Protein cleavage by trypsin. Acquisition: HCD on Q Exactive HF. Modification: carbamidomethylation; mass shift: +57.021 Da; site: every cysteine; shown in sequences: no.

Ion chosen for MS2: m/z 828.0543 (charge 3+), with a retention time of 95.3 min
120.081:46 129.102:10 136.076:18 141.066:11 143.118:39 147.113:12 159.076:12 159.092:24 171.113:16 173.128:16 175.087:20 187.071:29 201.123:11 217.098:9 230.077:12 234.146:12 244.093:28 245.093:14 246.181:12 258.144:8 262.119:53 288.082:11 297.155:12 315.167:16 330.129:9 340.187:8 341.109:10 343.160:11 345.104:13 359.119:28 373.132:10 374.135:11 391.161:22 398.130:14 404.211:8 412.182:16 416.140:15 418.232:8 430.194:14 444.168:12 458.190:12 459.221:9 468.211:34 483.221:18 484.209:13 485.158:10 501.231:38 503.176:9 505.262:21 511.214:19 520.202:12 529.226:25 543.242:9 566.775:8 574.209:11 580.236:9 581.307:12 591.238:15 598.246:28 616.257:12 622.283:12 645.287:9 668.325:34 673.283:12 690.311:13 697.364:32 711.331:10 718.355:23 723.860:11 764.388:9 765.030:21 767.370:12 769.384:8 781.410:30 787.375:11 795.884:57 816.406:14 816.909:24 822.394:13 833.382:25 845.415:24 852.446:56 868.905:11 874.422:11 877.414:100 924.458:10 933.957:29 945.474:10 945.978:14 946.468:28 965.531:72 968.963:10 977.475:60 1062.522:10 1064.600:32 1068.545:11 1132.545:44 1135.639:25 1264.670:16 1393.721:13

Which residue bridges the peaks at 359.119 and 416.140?
For a gap of 57.021, the match is glycine (G), with residue mass 57.021.

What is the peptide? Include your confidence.
ADGDGLSIYGSSNIWLDHISM[Oxidation]SK
Estimated probability: 0.99
Alternatives: none close

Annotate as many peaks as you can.
147.113	y1+
234.146	y2+
468.211	y4+
718.355	y6+
833.382	y7+
946.468	y8+
1132.545	y9+
566.775	y9++
723.860	y12++
767.370	y13++
795.884	y14++
877.414	y15++
933.957	y16++
977.475	y17++
1062.522	y19++
187.071	b2+
244.093	b3+
359.119	b4+
416.140	b5+
529.226	b6+
616.257	b7+
129.102	y1-H2O+
404.211	y4-CH4SO+
769.384	y7-CH4SO+
1068.545	y9-CH4SO+
787.375	y14-NH3++
845.415	y15-CH4SO++
868.905	y15-NH3++
945.474	y17-CH4SO++
968.963	y17-NH3++
341.109	b4-H2O+
398.130	b5-H2O+
511.214	b6-H2O+
598.246	b7-H2O+
711.331	b8-H2O+
159.076	a2+
501.231	a6+
143.118	GL-CO internal
171.113	GL internal
173.128	LS-CO internal
201.123	LS internal
230.077	GDG internal
258.144	GLS internal
288.082	DGD internal
297.155	SNI-H2O internal
315.167	SNI internal
343.160	GDGL internal
345.104	DGDG internal
136.076	imm. Y
159.092	imm. W
945.978	y17-CH4SO++ isotope

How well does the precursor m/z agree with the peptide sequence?
By calculation the m/z is 828.0567, which means an error of -2.9 ppm.